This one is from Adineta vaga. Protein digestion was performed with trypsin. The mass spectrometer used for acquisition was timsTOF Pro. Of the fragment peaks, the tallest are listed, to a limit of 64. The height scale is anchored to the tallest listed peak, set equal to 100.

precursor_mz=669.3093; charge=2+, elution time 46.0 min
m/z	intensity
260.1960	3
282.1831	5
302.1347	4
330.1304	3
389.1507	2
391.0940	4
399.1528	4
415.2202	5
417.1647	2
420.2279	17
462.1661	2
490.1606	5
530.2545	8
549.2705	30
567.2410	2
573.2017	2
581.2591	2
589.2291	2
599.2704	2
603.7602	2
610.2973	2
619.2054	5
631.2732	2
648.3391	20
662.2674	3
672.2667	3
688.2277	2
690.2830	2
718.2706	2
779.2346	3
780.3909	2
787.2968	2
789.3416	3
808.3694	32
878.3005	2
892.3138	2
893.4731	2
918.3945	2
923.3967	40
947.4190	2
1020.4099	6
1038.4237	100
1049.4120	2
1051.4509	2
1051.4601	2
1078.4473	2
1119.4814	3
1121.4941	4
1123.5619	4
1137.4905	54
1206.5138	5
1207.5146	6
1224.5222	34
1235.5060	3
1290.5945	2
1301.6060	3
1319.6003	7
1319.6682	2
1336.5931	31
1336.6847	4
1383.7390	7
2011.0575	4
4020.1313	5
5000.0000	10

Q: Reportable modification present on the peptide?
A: Yes - carbamidomethylation on C6 and carbamidomethylation on C9.

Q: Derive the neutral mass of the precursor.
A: Subtract 1.00728 from the m/z and multiply the result by 2: 1336.604 Da.

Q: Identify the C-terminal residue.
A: Lysine (K).

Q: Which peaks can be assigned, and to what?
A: y8 = 1038.4237, y9 = 1137.4905, y7 = 923.3967, y10 = 1224.5222, y6 = 808.3694, y4 = 549.2705, y5 = 648.3391, y3 = 420.2279, y8-H2O = 1020.4099, y10-H2O M+1 = 1207.5146, y10-H2O = 1206.5138, VDDC(+57.02) internal = 490.1606, b3-H2O = 282.1831, b4 = 415.2202, DDC(+57.02) internal = 391.0940, SVD internal = 302.1347, VDD internal = 330.1304, b7 = 789.3416, y9-H2O = 1119.4814, b6-H2O = 672.2667, y2 = 260.1960, SVDD internal = 417.1647, b8 = 918.3945, y10-H2O^2 = 603.7602, C(+57.02)VE internal = 389.1507, b6 = 690.2830

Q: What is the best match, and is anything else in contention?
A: LSVDDC(+57.02)VEC(+57.02)LK (confident, 99%)

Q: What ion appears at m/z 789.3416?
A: At m/z 789.3416 the ion is b7, which denotes the first 7 residues (LSVDDCV), charge 1+.